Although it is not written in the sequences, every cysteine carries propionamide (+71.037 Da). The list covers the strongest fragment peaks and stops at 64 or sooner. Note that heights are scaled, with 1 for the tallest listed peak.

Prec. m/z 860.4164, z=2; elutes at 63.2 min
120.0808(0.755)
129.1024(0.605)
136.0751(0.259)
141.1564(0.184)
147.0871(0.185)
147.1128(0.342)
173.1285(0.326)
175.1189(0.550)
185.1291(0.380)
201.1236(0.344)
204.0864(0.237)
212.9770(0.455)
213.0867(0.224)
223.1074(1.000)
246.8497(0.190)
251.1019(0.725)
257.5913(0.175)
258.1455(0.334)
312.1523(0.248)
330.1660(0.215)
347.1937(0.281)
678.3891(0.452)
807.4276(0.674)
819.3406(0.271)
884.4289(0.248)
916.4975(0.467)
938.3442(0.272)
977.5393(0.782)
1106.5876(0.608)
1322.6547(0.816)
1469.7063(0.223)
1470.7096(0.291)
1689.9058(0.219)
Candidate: SYFSEEGIEYNIIR
How sure: 99%
Runners-up: none in contention
Mods: none
Explained intensity: 54%
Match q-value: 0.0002
Source protein: Lysosomal acid glucosylceramidase (GBA1, Q2KHZ8)
Taxon: Bos taurus
Precursor neutral mass: 1718.818 Da
Peak identities: 120.0808 -> imm. F | 136.0751 -> imm. Y | 175.1189 -> y1 | 223.1074 -> a2 | 251.1019 -> b2 | 678.3891 -> y5 | 807.4276 -> y6 | 977.5393 -> y8 | 1106.5876 -> y9 | 1322.6547 -> y11 | 1469.7063 -> y12 | 1470.7096 -> y12 13C

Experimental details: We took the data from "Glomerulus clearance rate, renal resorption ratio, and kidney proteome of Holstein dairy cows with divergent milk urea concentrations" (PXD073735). The sample comes from Bos taurus. Sample details: strain: German Holstein; material: kidney cortex and medulla; medium: total mixed ration, 15% crude protein. The proteins underwent trypsin digestion. Which instrument? Q Exactive HF.